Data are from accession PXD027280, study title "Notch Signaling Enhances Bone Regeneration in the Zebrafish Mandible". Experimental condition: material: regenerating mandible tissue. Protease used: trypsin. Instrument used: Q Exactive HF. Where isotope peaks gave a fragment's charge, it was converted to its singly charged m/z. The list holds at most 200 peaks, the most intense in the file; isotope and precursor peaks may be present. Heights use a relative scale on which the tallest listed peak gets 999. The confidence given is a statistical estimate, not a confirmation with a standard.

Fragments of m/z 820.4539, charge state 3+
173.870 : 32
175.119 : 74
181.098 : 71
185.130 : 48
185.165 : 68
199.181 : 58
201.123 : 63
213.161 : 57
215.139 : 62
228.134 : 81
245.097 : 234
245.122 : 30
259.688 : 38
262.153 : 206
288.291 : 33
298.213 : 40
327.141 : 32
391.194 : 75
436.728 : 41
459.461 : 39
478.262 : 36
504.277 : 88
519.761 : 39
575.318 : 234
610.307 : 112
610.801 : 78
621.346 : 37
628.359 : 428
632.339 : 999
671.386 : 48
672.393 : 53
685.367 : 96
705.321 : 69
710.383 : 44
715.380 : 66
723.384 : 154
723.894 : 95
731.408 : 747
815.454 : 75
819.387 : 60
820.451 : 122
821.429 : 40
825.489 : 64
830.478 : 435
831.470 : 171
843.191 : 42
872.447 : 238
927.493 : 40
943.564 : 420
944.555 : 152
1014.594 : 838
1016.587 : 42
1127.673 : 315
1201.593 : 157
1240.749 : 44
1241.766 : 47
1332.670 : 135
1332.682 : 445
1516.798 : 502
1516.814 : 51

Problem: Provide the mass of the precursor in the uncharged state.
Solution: (m/z − 1.00728) × 3 = 2458.340 Da.

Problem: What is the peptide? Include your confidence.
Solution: FRQPVPM(ox)PSYLIAIVVGALESR
Estimated confidence: 99%

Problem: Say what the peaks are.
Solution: 175.119 y1, 262.153 y2, 391.194 y3, 504.277 y4, 575.318 y5, 632.339 y6, 731.408 y7, 830.478 y8, 943.564 y9, 1014.594 y10, 1127.673 y11, 1240.749 y12, 628.359 b5, 872.447 b7, 436.728 b7²⁺, 610.307 b10²⁺, 1332.682 b11, 723.384 b12²⁺, 1516.798 b13, 815.454 b14²⁺, 245.122 y2-NH3, 519.761 b9-H2O²⁺, 1201.593 b10-H2O, 185.130 int(IA), 185.165 int(IV-CO), 213.161 int(IV), 228.134 int(VGA), 245.097 int(PM(ox)), 298.213 int(LIA)

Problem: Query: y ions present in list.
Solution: y1, y2, y3, y4, y5, y6, y7, y8, y9, y10, y11 and y12.

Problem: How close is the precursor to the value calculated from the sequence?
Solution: The m/z should be 820.4542 in theory, so the error is -0.3 ppm.

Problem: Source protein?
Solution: Leukotriene A(4) hydrolase (lta4h, Q6NUX4), residues 191 to 212.

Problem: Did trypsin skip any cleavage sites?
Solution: 1 missed, following R2.